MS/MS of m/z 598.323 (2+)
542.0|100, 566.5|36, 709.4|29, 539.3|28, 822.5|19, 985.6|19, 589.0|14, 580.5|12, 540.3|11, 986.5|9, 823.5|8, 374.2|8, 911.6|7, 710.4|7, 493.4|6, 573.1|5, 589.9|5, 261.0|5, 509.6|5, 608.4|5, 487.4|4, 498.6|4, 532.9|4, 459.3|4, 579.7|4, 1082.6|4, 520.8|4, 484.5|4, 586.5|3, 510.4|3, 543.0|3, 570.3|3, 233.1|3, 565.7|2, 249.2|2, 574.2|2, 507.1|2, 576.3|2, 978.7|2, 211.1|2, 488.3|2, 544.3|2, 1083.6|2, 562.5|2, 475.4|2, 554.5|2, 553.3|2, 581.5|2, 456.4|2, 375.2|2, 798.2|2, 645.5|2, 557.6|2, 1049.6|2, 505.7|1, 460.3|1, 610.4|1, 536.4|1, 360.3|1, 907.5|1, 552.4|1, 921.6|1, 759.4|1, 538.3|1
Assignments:
360.3	y4
374.2	b3
375.2	b3 13C
459.3	a4
487.4	b4
488.3	b4 13C
493.4	y9++
542.0	y10++
570.3	b5-H2O
589.0	precursor-H2O++
608.4	y6
709.4	y7
710.4	y7 13C
822.5	y8
823.5	y8 13C
907.5	b8
978.7	b9
985.6	y9
986.5	y9 13C
1049.6	b10
1082.6	y10
1083.6	y10 13C
Match: IPYITTM(ox)AAAK
Match probability: 99%
Other possibilities: none
Formula: C54H90N12O16S; Intensity explained: 57%; Cleavages seen: 9 of 10; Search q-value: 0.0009; Observed mass: 1194.631 Da

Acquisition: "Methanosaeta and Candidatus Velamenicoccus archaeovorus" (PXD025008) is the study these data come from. Conditions of this sample: run type: fraction series; organism: Methanosaeta and Candidatus Velamenicoccus archaeovorus (enrichment culture); material: cells; medium: methanogenic medium with limonene as carbon source; fraction: gel slice 02. Cleaved with trypsin. The fragmentation method was CID, and the measurements were made on LTQ Orbitrap Velos. Fragment tolerance: 0.5 m/z.